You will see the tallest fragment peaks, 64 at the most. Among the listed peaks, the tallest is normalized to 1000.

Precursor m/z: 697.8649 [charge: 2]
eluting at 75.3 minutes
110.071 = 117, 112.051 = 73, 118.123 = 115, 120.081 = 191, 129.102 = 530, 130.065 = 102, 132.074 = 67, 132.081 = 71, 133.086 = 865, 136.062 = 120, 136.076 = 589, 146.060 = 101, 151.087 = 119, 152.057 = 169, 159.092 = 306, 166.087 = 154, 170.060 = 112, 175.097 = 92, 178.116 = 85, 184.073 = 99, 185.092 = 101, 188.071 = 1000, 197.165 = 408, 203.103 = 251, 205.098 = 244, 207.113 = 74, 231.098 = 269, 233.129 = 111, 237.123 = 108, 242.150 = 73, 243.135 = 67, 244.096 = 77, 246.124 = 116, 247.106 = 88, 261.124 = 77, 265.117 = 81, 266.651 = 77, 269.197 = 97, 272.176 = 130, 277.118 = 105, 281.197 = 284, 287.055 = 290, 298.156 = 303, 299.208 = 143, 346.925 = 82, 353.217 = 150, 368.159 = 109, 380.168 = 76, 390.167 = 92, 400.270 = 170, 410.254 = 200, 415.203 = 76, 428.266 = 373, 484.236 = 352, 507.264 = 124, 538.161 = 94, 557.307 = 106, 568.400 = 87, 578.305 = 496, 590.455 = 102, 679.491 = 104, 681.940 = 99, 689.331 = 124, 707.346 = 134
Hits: {"KWLPYEAGQRF": 0.99}
Chemical formula: C67H95N17O16
Monoisotopic mass: 1393.7143 Da
Protein: Desmoplakin (DSP, P15924)
Species: Homo sapiens
Fragment assignments: 136.076 is imm Y; 578.305 is y5; 428.266 is b3; 484.236 is y8^2+; 159.092 is imm W; 298.156 is b2-17; 410.254 is b3-18; 120.081 is imm F; 400.270 is a3; 166.087 is y1; 707.346 is y6; 689.331 is y6-18; 507.264 is y4; 390.167 is int(PYE)

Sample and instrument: Sample from Homo sapiens. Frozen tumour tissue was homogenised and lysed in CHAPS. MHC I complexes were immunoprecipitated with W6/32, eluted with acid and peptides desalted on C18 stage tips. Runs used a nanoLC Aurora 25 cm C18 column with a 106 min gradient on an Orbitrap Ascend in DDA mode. Sample conditions: material: primary tumor tissue (sigmoid colon); clinical group: colon adenocarcinoma; extract: HLA class I peptides (W6/32 immunoprecipitation). These peptides were analyzed without prior protease digestion. MS instrument: Orbitrap Ascend.